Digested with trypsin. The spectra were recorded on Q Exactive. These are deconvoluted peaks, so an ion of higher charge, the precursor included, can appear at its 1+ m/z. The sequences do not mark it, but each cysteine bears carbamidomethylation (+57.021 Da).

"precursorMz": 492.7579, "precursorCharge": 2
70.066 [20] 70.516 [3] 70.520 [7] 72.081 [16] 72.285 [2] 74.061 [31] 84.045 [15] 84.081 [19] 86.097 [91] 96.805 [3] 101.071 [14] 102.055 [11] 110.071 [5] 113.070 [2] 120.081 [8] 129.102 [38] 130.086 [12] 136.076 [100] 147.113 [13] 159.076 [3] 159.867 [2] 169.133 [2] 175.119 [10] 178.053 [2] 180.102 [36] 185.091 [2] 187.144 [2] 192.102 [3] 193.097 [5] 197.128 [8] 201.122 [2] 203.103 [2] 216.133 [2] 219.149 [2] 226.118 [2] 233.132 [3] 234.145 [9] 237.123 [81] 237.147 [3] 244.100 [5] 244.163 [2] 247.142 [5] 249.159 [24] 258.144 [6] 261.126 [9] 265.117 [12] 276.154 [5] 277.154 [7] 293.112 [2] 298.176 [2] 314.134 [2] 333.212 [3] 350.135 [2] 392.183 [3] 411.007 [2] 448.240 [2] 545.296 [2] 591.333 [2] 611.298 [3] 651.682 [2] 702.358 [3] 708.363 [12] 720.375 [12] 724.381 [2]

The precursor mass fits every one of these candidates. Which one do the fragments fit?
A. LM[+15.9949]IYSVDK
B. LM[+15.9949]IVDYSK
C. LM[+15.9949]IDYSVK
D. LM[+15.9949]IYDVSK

Pick D, LM[+15.9949]IYDVSK. The matched b and y ions number 5 for A, 5 for B, 5 for C and 7 for D.

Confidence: near certain, 99%
What each peak is: y1 = 147.113 | y2 = 234.145 | y3 = 333.212 | y4 = 448.240 | y5 = 611.298 | y6 = 724.381 | b2 = 261.126 | y1-H2O = 129.102 | y1-NH3 = 130.086 | y2-H2O = 216.133 | b2-CH4SO = 197.128 | a2 = 233.132 | int(IYD) = 392.183 | imm. V = 72.081 | imm. K-NH3 = 84.081 | imm. L/I = 86.097 | imm. Y = 136.076